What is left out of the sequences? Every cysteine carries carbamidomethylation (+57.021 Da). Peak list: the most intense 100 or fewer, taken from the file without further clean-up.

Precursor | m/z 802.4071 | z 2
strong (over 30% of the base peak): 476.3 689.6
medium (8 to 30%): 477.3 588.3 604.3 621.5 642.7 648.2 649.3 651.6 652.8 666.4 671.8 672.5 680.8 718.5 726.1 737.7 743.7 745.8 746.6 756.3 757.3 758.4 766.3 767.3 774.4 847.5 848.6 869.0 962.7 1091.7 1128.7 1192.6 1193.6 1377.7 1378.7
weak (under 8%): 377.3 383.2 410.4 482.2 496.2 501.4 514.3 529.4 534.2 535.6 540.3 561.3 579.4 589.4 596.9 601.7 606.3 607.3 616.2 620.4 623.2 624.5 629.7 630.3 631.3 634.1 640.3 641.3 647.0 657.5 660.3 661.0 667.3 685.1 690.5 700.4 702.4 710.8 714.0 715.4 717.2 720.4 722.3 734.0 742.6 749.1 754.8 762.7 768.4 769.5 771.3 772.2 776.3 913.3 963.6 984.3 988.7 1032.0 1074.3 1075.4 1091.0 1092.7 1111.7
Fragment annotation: {"689.6": "y12^2", "476.3": "y4", "757.3": "b7", "477.3": "y4 13C", "1192.6": "y10", "847.5": "y7", "1377.7": "y12", "1091.7": "y9", "604.3": "y5", "718.5": "y6", "962.7": "y8", "1378.7": "y12 13C", "1193.6": "y10 13C", "848.6": "y7 13C", "1128.7": "b10", "624.5": "b6-18", "496.2": "b5-17", "1092.7": "y9 13C", "1111.7": "b10-17", "963.6": "y8 13C"}
Peptide: IIGQTEDENKPFGR
Confidence: secure
Runners-up: none found
Modified residues: none | Molecular formula: C69H110N20O24 | Calculated mass: 1602.8002 Da | Precursor error: -0.3 ppm | Share of listed intensity explained: 37% | Bonds covered: 8 of 13 | Precursor neutral mass: 1602.800 Da

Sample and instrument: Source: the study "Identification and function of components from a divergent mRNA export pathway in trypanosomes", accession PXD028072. The origin of the sample is Trypanosoma cruzi Dm28c. The sample: strain: Dm28c; genotype: wild type. Digestion enzyme: trypsin. Measurements were performed with LTQ Orbitrap XL ETD as the instrument. Fragment m/z values are accurate only to about 0.5.